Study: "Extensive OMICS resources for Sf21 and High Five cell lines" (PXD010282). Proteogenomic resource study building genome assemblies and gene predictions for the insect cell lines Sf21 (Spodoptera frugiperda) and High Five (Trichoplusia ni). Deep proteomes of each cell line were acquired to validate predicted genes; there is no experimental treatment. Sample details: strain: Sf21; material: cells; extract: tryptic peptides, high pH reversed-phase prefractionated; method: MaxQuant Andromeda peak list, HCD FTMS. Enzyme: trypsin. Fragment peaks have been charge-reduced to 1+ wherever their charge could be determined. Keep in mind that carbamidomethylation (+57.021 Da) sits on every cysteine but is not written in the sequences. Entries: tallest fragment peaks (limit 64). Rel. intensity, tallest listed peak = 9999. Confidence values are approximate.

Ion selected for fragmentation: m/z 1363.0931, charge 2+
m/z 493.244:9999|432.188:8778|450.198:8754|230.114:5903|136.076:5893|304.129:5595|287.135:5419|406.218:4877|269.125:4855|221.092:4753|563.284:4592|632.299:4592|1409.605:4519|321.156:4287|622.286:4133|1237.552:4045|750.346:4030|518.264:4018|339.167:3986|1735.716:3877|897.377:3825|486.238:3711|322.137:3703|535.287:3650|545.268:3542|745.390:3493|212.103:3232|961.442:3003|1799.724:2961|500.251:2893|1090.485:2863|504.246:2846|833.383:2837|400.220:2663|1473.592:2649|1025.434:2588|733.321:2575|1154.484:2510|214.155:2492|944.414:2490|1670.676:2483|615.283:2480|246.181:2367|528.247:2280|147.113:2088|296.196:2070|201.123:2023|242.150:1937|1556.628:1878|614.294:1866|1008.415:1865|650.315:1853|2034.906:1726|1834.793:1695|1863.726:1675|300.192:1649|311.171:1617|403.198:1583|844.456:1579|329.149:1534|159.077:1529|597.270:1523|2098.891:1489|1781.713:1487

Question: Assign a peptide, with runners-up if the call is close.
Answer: {"YGTQISLVENM(ox)GDFEQM(ox)QESCVK": 0.99}

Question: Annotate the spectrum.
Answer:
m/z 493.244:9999 y_4|432.188:8778 b_4-18|450.198:8754 b_4|230.114:5903 internal TQ|136.076:5893 immonium Y|304.129:5595 b_3-18|287.135:5419 internal GTQ|406.218:4877 ?|269.125:4855 internal GTQ-18|221.092:4753 b_2|563.284:4592 b_5|632.299:4592 b_6-18|1409.605:4519 y_12-64|321.156:4287 ?|622.286:4133 y_5|1237.552:4045 y_10-64|750.346:4030 y_6|518.264:4018 ?|339.167:3986 ?|1735.716:3877 ?|897.377:3825 y_7|486.238:3711 ?|322.137:3703 b_3|535.287:3650 a_5|545.268:3542 b_5-18|745.390:3493 b_7-18|212.103:3232 internal TQ-18|961.442:3003 y_8-64|1799.724:2961 y_15-64|500.251:2893 ?|1090.485:2863 y_9-64|504.246:2846 ?|833.383:2837 y_7-64|400.220:2663 internal GTQI|1473.592:2649 y_12|1025.434:2588 y_8|733.321:2575 y_6-17|1154.484:2510 y_9|214.155:2492 internal QI-28|944.414:2490 ?|1670.676:2483 y_14-64|615.283:2480 ?|246.181:2367 y_2|528.247:2280 ?|147.113:2088 y_1|296.196:2070 ?|201.123:2023 internal IS|242.150:1937 internal QI|1556.628:1878 y_13-64|614.294:1866 ?|1008.415:1865 y_8-17|650.315:1853 b_6|2034.906:1726 ?|1834.793:1695 ?|1863.726:1675 y_15|300.192:1649 internal SLV|311.171:1617 ?|403.198:1583 ?|844.456:1579 b_8-18|329.149:1534 ?|159.077:1529 internal GT|597.270:1523 ?|2098.891:1489 ?|1781.713:1487 ?